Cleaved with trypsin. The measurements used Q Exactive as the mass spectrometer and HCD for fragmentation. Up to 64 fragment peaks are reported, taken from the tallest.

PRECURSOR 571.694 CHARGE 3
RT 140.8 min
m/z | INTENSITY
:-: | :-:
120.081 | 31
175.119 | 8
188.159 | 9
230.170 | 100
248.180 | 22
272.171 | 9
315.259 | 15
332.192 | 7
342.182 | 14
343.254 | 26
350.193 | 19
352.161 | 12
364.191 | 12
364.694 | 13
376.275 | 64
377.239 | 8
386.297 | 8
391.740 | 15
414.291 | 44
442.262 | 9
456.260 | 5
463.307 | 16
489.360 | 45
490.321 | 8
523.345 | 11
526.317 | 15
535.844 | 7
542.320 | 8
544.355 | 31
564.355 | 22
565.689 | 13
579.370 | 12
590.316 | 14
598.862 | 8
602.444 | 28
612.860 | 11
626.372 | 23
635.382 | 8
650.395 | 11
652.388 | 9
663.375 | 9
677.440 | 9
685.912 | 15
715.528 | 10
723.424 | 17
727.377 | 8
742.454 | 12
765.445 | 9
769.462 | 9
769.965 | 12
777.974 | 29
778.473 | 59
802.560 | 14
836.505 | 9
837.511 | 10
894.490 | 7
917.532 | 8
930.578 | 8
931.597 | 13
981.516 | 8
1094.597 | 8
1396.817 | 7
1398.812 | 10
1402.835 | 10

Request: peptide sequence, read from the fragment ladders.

The precursor ion at m/z 571.694 carries charge 3+, so its neutral mass is 1712.060 Da.

The y series is read from the C-terminus and starts from water plus a proton (19.018):
y1 376.275: +357.257 = K(+229.16)
y2 489.360: +113.085 = L/I
y3 602.444: +113.084 = L/I
y4 715.528: +113.084 = L/I
y5 802.560: +87.032 = S
y6 931.597: +129.037 = E
Remainder from the last y ion to MH+: 781.47 = unidentified residues

With a proton (1.007) as the starting point, the b ladder from the N-terminus reads:
b1 343.254: +342.247 = L/I with the terminal +229.16
b2 414.291: +71.037 = A
b4 626.372: +212.081 = a gap that may be D + P (this step gives no order)

b 626.372 plus y 931.597 differs from the neutral mass plus two protons by 156.11 = R

Partial sequence: (tmt)-LA(212.081 Da)RESLLLK(tmt). I and L are not distinguished.

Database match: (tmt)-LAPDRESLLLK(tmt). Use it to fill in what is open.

212.081: PD, 212.080 by calculation
Calculated mass 1712.060 Da; observed 1712.060 Da.

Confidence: 99%
Fragment assignments:
376.275 → y1
489.360 → y2
602.444 → y3
715.528 → y4
802.560 → y5
931.597 → y6
544.355 → y7 2+
650.395 → y9 2+
685.912 → y10 2+
343.254 → b1
414.291 → b2
626.372 → b4
391.740 → b5 2+
456.260 → b6 2+
612.860 → b9 2+
535.844 → y7-NH3 2+
765.445 → b5-NH3
894.490 → b6-NH3
981.516 → b7-NH3
1094.597 → b8-NH3
315.259 → a1
386.297 → a2
565.689 → precursor-H2O 3+
230.170 → cleaved tag